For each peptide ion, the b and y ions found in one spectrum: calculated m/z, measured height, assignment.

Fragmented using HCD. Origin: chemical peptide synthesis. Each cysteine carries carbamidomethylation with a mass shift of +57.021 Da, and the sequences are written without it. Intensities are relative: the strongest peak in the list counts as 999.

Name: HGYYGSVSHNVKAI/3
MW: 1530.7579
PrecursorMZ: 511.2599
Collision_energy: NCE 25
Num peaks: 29
132.102 440 y1+
195.088 279 b2+
203.139 741 y2+
331.234 161 y3+
333.138 32 b6++
341.206 301 y6++
358.151 129 b3+
382.672 21 b7++
384.722 387 y7++
426.188 107 b8++
430.302 86 y4+
434.256 75 y8++
477.772 32 y9++
494.717 225 b9++
521.214 75 b4+
544.345 225 y5+
551.739 623 b10++
578.236 107 b5+
587.814 172 y11++
601.273 999 b11++
665.320 923 b12++
669.346 183 y12++
681.404 161 y6+
697.857 526 y13++
700.839 719 b13++
764.336 161 b7+
768.436 215 y7+
851.368 172 b8+
1011.558 43 y10+

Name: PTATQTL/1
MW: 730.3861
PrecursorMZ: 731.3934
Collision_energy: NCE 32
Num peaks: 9
132.102 159 y1+
199.108 712 b2+
233.150 213 y2+
270.145 903 b3+
361.208 234 y3+
371.193 999 b4+
462.256 191 y4+
499.251 872 b5+
600.299 478 b6+

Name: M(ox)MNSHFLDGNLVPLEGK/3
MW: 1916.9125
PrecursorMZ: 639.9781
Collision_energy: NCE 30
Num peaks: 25
147.113 50 y1+
204.134 100 y2+
272.160 90 y5++
279.083 30 b2+
333.177 110 y3+
382.646 20 b6++
446.261 50 y4+
496.702 60 b8++
525.213 50 b9++
543.314 999 y5+
582.234 180 b10++
617.217 50 b5+
638.776 90 b11++
642.382 200 y6+
755.466 50 y7+
764.285 50 b6+
820.426 10 y15++
877.370 50 b7+
926.531 30 y9+
992.396 40 b8+
1041.557 40 y10+
1049.418 60 b9+
1154.642 10 y11+
1163.461 190 b10+
1276.545 50 b11+

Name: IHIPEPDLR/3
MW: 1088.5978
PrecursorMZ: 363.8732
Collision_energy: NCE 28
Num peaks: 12
175.119 100 y1+
231.147 40 b4++
250.645 470 y4++
251.150 629 b2+
288.203 949 y2+
295.668 20 b5++
364.234 999 b3+
403.230 350 y3+
461.287 30 b4+
500.283 589 y4+
590.330 60 b5+
629.325 10 y5+

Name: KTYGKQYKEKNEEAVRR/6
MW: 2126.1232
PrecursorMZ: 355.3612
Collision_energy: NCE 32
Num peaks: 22
166.114 46 y2++
175.119 627 y1+
215.648 163 y3++
230.150 46 b2+
251.166 999 y4++
315.688 604 y5++
331.220 23 y2+
334.521 46 y8+++
380.209 511 y6++
420.234 116 y10+++
435.229 46 b7++
437.230 465 y7++
450.235 46 b4+
474.588 70 y11+++
499.928 23 b12+++
501.278 232 y8++
517.274 23 y12+++
565.799 232 y9++
578.980 70 y14+++
629.847 93 y10++
711.378 70 y11++
775.408 23 y12++

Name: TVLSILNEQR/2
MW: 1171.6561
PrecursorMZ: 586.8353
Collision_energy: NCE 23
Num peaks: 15
175.119 70 y1+
201.123 669 b2+
303.178 60 y2+
314.207 230 b3+
401.239 130 b4+
432.220 60 y3+
486.777 559 y8++
514.324 100 b5+
536.311 30 y9++
546.263 350 y4+
627.408 50 b6+
659.347 639 y5+
772.431 310 y6+
859.463 809 y7+
972.547 999 y8+

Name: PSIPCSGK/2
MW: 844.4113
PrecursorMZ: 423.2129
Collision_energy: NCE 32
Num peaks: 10
147.113 20 y1+
185.092 290 b2+
204.134 30 y2+
274.628 20 y5++
291.166 130 y3+
298.176 30 b3+
451.197 90 y4+
548.250 999 y5+
661.334 120 y6+
748.366 200 y7+

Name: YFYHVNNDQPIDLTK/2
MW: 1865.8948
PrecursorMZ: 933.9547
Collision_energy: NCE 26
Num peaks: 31
147.113 110 y1+
248.160 220 y2+
311.139 180 b2+
361.245 280 y3+
474.202 50 b3+
476.271 320 y4+
611.261 320 b4+
686.408 559 y6+
696.323 30 b11++
697.357 999 y12++
710.330 490 b5+
753.836 150 b12++
778.889 739 y13++
810.378 60 b13++
814.467 250 y7+
824.373 130 b6+
852.423 110 y14++
860.902 110 b14++
929.494 80 y8+
938.416 50 b7+
1043.537 140 y9+
1053.443 350 b8+
1157.580 689 y10+
1181.501 569 b9+
1256.648 569 y11+
1391.638 250 b11+
1393.707 170 y12+
1506.665 250 b12+
1556.770 80 y13+
1619.749 200 b13+
1720.797 70 b14+

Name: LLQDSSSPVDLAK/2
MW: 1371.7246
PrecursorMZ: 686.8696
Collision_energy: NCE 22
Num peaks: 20
147.113 48 y1+
218.150 79 y2+
227.175 238 b2+
331.234 48 y3+
355.234 190 b3+
446.261 63 y4+
470.261 111 b4+
557.293 95 b5+
573.786 999 y11++
630.328 174 y12++
642.382 222 y6+
644.325 32 b6+
729.414 159 y7+
731.357 32 b7+
816.446 190 y8+
903.478 159 y9+
1018.505 365 y10+
1146.564 190 y11+
1155.589 32 b11+
1226.626 32 b12+

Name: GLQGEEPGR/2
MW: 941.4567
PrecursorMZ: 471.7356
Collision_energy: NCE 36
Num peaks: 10
171.113 160 b2+
175.119 140 y1+
232.140 60 y2+
299.171 20 b3+
329.193 999 y3+
356.193 10 b4+
458.236 250 y4+
587.278 140 y5+
644.300 929 y6+
772.358 240 y7+

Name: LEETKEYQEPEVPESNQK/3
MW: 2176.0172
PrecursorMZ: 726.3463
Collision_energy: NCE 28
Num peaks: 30
147.113 10 y1+
243.134 190 b2+
351.674 180 y6++
372.177 30 b3+
389.214 10 y3+
401.209 20 y7++
473.224 30 b4+
476.246 80 y4+
511.245 40 b8++
514.256 310 y9++
575.767 60 b9++
601.319 20 b5+
605.289 40 y5+
624.293 10 b10++
688.814 60 b11++
702.342 999 y6+
730.362 50 b6+
801.410 160 y7+
852.907 10 y14++
893.425 50 b7+
903.431 40 y15++
930.453 60 y8+
967.953 130 y16++
1021.484 80 b8+
1027.505 380 y9+
1032.474 50 y17++
1150.526 240 b9+
1156.548 40 y10+
1376.622 60 b11+
1475.690 20 b12+

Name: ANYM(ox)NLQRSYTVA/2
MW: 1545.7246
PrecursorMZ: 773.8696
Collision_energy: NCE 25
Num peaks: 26
186.087 278 b2+
189.123 444 y2+
290.171 278 y3+
349.151 222 b3+
453.234 55 y4+
496.186 148 b4+
504.240 92 b8++
547.756 333 b9++
599.798 19 y10++
610.229 92 b5+
629.288 222 b10++
679.812 999 b11++
681.330 111 y11++
696.367 296 y6+
723.313 185 b6+
729.346 204 b12++
824.426 333 y7+
851.372 74 b7+
937.510 111 y8+
1007.473 222 b8+
1051.553 278 y9+
1094.505 204 b9+
1198.589 148 y10+
1257.568 426 b10+
1358.616 278 b11+
1361.652 74 y11+

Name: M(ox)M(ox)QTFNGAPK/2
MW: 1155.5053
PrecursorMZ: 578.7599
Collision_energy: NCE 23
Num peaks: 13
147.113 30 y1+
244.166 999 y2+
295.078 859 b2+
315.203 170 y3+
372.224 360 y4+
423.137 230 b3+
505.242 20 y9++
633.336 20 y6+
671.253 220 b5+
734.383 90 y7+
862.442 110 y8+
913.354 30 b8+
1009.477 30 y9+

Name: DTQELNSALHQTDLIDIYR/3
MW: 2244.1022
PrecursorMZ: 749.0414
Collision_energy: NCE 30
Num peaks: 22
175.119 210 y1+
217.082 320 b2+
338.182 200 y2+
345.140 190 b3+
451.266 649 y3+
474.183 430 b4+
566.293 549 y4+
637.330 629 y10++
679.377 330 y5+
693.872 140 y11++
729.391 310 y12++
772.907 420 y13++
792.461 430 y6+
829.928 999 y14++
840.415 150 b15++
886.471 879 y15++
907.488 310 y7+
950.992 819 y16++
1008.536 719 y8+
1015.021 280 y17++
1136.595 639 y9+
1273.654 519 y10+